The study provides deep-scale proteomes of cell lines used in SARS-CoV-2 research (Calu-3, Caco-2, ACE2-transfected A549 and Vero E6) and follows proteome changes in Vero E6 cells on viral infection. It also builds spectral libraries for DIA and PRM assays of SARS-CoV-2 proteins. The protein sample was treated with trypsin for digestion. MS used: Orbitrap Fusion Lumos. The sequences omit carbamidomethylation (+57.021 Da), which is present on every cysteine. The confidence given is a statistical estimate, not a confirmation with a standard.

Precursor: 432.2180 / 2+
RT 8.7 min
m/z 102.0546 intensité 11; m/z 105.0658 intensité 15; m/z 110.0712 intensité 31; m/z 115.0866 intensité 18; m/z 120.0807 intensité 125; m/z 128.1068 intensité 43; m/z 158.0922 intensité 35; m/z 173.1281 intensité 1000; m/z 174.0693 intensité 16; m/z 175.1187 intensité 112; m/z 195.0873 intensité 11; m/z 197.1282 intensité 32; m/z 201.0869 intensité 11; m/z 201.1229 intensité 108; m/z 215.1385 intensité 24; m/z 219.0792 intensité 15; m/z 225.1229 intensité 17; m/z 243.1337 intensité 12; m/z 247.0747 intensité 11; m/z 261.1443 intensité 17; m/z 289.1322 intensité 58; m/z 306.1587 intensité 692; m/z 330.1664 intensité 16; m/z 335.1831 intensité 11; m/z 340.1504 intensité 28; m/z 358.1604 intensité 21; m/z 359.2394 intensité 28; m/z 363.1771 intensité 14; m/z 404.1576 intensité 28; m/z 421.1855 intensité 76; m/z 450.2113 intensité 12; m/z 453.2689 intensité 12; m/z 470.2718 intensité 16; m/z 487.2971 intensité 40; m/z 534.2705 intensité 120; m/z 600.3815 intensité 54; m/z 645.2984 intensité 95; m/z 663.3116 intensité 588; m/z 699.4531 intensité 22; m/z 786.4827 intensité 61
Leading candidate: SIELDMR [0.98]
Mods: none
Molecular formula: C35H62N10O13S
Theoretical neutral mass: 862.4219 Da
Matched intensity: 84%
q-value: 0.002
Order not shown by the fragments: S1-I2
Ions assigned: 173.1281 = a2, 306.1587 = y2, 663.3116 = y5, 534.2705 = y4, 175.1187 = y1, 201.1229 = b2, 645.2984 = y5-H2O, 421.1855 = y3, 289.1322 = y2-NH3, 158.0922 = y1-NH3, 404.1576 = y3-NH3, 340.1504 = internal-ELD-H2O, 215.1385 = internal-IE-CO, 358.1604 = internal-ELD, 225.1229 = internal-IE-H2O, 330.1664 = b3, 219.0792 = internal-DM-CO, 243.1337 = internal-IE, 102.0546 = E immonium, 247.0747 = internal-DM